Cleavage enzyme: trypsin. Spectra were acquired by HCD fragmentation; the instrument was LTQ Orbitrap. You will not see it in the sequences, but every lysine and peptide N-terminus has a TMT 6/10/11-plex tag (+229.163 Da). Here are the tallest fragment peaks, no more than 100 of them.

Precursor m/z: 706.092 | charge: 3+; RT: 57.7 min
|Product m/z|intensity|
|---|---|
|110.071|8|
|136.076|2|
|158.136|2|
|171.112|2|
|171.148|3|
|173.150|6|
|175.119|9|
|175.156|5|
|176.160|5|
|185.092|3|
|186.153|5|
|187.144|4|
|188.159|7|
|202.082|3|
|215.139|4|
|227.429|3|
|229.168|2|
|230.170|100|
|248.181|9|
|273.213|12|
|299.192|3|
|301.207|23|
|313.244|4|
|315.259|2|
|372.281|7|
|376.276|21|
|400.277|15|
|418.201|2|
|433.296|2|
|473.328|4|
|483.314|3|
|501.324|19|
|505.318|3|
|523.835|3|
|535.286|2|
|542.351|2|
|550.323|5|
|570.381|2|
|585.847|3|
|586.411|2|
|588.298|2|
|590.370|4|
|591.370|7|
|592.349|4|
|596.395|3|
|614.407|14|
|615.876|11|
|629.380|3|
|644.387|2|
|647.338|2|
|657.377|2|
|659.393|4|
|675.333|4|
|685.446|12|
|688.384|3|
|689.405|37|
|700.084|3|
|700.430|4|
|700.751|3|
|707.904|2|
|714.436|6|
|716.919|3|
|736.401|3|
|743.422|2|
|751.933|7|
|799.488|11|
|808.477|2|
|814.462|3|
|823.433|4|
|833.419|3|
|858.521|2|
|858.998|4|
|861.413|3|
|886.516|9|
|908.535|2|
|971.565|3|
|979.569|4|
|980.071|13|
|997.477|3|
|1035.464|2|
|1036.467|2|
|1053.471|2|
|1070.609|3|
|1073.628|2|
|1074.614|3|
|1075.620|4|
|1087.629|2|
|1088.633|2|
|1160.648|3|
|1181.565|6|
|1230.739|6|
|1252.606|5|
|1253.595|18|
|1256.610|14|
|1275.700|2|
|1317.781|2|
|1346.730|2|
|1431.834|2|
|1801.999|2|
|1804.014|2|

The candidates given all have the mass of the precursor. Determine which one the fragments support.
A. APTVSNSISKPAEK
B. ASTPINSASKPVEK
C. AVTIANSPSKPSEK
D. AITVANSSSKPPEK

Answer: C (AVTIANSPSKPSEK).

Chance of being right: 0.99
Fragment assignments: internal-SP at 185.092; internal-TI-CO at 187.144; internal-NS at 202.082; internal-TI at 215.139; tag ion at 230.170; a1 at 273.213; b1 at 301.207; a2 at 372.281; y1 at 376.276; b2 at 400.277; a3 at 473.328; b3-H2O at 483.314; b3 at 501.324; y2 at 505.318; y5++ at 523.835; internal-PSK at 542.351; a4 at 586.411; y3 at 592.349; b4-H2O at 596.395; b4 at 614.407; y7++ at 615.876; internal-SPSK at 629.380; y8++ at 659.393; b5 at 685.446; y4 at 689.405; precursor-H2O+++ at 700.084; y9-NH3++ at 707.904; b10++ at 714.436; y10-NH3++ at 743.422; y10++ at 751.933; b6 at 799.488; y11++ at 808.477; a7 at 858.521; y12++ at 858.998; b7 at 886.516; y13++ at 908.535; b9 at 1070.609; y7 at 1230.739; y8 at 1317.781; y9 at 1431.834